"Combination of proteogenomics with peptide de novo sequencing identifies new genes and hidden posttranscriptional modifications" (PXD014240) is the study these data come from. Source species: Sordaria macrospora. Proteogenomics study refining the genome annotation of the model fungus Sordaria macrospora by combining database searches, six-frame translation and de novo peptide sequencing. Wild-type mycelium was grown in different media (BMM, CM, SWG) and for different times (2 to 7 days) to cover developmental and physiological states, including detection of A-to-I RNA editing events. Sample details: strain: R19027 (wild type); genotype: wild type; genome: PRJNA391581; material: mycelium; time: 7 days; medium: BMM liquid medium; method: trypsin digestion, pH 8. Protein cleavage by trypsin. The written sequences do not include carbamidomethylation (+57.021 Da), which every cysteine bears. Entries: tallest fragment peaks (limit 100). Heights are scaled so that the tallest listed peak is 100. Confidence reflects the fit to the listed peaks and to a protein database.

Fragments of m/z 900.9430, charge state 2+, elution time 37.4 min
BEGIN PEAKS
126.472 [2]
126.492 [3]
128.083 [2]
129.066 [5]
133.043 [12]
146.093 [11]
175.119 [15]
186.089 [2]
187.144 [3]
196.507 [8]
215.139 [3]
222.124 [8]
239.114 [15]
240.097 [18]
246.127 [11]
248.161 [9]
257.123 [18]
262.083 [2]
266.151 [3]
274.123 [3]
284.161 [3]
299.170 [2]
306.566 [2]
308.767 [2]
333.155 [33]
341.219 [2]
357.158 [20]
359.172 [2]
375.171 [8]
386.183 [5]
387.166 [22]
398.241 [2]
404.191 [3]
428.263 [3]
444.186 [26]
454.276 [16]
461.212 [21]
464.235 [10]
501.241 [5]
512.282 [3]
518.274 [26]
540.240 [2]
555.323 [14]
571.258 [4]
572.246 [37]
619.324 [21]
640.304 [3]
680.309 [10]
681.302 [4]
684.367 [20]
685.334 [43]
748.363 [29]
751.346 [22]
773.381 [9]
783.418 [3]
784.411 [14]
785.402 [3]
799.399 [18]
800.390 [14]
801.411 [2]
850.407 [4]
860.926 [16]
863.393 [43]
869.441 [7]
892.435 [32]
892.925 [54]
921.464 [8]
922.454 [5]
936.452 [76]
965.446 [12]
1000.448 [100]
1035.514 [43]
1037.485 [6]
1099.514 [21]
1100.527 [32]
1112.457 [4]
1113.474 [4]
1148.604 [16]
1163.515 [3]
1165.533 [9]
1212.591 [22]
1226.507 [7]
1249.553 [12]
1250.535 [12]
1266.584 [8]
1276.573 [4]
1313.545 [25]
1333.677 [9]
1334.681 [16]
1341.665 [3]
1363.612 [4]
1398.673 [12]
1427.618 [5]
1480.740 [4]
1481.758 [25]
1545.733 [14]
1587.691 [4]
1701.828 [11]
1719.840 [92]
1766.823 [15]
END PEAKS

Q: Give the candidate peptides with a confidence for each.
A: {"QQFGQLVHDETPM[Oxidation]VR": "confident"}

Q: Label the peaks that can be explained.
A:
1000.448 y8
936.452 y8-CH4SO
685.334 b6-NH3
863.393 y7
1035.514 y9-CH4SO
572.246 b5-NH3
333.155 int QFG
748.363 y6
518.274 y4
444.186 b4-NH3
1212.591 y10
387.166 b3-NH3
461.212 b4
619.324 y5
1099.514 y9
684.367 y6-CH4SO
240.097 b2-NH3
257.123 b2
1148.604 y10-CH4SO
454.276 y4-CH4SO
175.119 y1
239.114 b2-H2O
555.323 y5-CH4SO
1333.677 y12-CH4SO
1165.533 b10-NH3
386.183 b3-H2O
571.258 b5-H2O
1363.612 b12-NH3
1480.740 y13-CH4SO
404.191 b3
783.418 b7-H2O
398.241 int GQLV
186.089 int GQ
341.219 int QLV
299.170 int GQL
Likely co-fragmented peptide: LTCLSNM[Oxidation]DVASESETK/2 at m/z 900.90, with b2 215.139, y2 248.161, b3 375.171, y4 464.235, y6 680.309, y7 751.346, y8 850.407, y12 1313.545